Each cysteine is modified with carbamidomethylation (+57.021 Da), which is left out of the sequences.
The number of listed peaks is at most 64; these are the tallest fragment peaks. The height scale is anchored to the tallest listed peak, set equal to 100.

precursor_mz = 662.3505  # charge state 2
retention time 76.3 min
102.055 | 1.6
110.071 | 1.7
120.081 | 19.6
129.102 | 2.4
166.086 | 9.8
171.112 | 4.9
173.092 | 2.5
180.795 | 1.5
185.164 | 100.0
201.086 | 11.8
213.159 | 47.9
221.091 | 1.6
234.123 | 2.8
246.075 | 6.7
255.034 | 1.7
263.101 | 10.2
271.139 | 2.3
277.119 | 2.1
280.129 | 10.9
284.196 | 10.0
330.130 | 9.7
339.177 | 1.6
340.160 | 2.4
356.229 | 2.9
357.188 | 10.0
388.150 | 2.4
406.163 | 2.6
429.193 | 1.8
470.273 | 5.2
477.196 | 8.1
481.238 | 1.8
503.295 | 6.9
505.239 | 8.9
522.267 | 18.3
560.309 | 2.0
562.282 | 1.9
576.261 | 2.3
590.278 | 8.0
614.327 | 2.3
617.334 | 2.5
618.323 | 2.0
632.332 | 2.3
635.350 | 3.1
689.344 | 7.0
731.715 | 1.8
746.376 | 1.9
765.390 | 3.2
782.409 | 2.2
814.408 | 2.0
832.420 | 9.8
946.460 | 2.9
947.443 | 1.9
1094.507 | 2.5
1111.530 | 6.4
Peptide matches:
#1 IVAEEFLK[+114.0429]NF | 0.99
Molecular formula: C62H94N14O18 | Calculated monoisotopic mass: 1322.6871 Da | Error: -0.5 ppm | Matched intensity: 82% | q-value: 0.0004 | Taxon: Mus musculus
Peak assignments: 102.06 imm E, 120.08 imm F, 166.09 y1, 171.11 internal VA, 173.09 internal AE-CO, 185.16 a2, 201.09 internal AE, 213.16 b2, 263.10 y2-NH3, 277.12 internal EF, 280.13 y2, 284.20 b3, 330.13 internal AEE, 356.23 internal LK[+114.0429], 357.19 internal K[+114.0429]N, 429.19 internal VAEE, 470.27 internal LK[+114.0429]N, 477.20 internal AEEF, 503.30 internal FLK[+114.0429], 505.24 y3-NH3, 522.27 y3, 617.33 y4-H2O, 618.32 y4-NH3, 635.35 y4, 689.34 b6, 765.39 y5-NH3, 782.41 y5, 1094.51 y8-NH3, 1111.53 y8

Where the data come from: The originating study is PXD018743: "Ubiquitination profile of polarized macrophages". Biological source: Mus musculus. Sample details: material: macrophages; treatment: vehicle (PBS); extract: K-ε-GG ubiquitin remnant peptide enrichment. The protease used was trypsin. Mass spectrometer Q Exactive, fragmentation HCD.